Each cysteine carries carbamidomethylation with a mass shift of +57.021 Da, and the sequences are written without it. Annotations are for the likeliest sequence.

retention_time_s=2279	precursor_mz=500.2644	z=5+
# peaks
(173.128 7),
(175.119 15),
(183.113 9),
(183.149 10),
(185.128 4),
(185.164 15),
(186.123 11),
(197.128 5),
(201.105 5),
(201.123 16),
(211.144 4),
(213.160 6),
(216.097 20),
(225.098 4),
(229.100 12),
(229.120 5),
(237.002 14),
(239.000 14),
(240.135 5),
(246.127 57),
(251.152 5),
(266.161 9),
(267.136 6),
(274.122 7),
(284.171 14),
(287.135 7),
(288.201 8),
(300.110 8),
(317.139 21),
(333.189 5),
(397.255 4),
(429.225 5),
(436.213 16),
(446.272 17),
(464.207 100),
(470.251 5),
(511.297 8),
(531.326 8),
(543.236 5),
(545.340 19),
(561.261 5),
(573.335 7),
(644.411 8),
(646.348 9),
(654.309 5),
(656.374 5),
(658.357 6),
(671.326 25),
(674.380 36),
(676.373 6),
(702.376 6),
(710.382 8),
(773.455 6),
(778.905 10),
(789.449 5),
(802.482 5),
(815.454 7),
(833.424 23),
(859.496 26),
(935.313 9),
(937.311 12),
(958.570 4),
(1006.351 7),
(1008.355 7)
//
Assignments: 175.119 = y1 +R, 288.201 = y2 +L, 446.272 = y4 +SA, 545.340 = y5 +V, 674.380 = y6 +E, 802.482 = y7 +K, 859.496 = y8 +G, 958.570 = y9 +V, 710.382 = y14^2, 778.905 = y15^2 +H, 646.348 = y19^3, 317.139 = b2 +CR, 464.207 = b3 +F, 561.261 = b4 +P, 656.374 = y6-18, 658.357 = y13-17^2, 300.110 = b2-17, 436.213 = a3, 173.128 = internal TV-28, 183.113 = internal TV-18, 183.149 = internal PI-28, 185.128 = internal IA, 186.123 = internal GK, 197.128 = internal PV, 201.123 = internal TV, 211.144 = internal PI, 225.098 = internal HS, 229.120 = internal EV
Peptide: CRFPIAPVHSEGSTVGKEVSALR [0.99]
Modified residues: only the fixed ones
Elemental formula: C108H177N33O33S
Theoretical neutral mass: 2496.2907 Da
Explained intensity: 52%
Bonds covered: 13 of 22
Protein's organism: Elysia crispata
Observed mass: 2496.286 Da

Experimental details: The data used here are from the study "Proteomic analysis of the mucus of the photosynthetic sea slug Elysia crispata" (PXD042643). This one is from Elysia crispata. The sample: material: mucus; time: adult. Peptides were produced with trypsin as the protease. Tandem mass spectra were obtained on Q Exactive by means of HCD fragmentation.